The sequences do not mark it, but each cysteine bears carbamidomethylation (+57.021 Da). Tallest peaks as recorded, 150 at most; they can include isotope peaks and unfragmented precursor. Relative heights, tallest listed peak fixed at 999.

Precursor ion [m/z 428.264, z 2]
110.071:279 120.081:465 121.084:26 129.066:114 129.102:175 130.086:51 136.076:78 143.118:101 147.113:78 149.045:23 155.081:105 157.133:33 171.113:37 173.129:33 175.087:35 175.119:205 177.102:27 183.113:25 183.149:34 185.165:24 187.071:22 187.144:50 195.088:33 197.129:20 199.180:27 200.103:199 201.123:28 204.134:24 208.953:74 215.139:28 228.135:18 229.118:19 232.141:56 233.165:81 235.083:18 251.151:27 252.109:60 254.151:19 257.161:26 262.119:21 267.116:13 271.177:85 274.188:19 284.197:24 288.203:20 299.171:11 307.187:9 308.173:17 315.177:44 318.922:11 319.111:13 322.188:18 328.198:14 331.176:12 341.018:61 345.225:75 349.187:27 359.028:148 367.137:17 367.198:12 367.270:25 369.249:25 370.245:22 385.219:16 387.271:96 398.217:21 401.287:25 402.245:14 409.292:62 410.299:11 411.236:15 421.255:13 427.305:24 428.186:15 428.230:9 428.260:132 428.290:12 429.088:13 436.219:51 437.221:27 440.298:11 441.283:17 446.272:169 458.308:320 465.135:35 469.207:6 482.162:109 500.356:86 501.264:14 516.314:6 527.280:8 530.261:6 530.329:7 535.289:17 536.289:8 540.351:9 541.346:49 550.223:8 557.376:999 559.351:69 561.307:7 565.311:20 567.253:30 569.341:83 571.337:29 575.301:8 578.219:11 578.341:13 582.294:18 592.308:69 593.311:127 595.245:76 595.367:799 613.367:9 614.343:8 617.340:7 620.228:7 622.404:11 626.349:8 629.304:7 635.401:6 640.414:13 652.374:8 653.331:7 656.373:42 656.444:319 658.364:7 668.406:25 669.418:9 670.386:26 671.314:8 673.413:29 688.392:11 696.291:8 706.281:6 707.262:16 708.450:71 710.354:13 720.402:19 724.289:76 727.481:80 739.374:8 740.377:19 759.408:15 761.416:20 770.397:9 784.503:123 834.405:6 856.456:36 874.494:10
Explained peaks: y5 = 595.367; imm F = 120.081; y4 = 458.308; imm H = 110.071; y1 = 175.119; parent 2+ = 428.260; y2-NH3 = 271.177; a2 = 233.165; y6 = 708.450; imm F isotope = 121.084; y3 = 401.287; int GIL = 284.197; b3 = 398.217; y2 = 288.203; int LHG = 308.173; y4-NH3 = 441.283; y5-NH3 = 578.341; int LHGI = 421.255; y4-H2O = 440.298
Sequence: FLHGILR
ID confidence: 0.70
Alternatives: IFHAIVR (0.25)

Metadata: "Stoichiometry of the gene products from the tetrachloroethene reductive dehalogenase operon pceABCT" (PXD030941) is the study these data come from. Digestion was done with trypsin. Acquired on Orbitrap Exploris 480.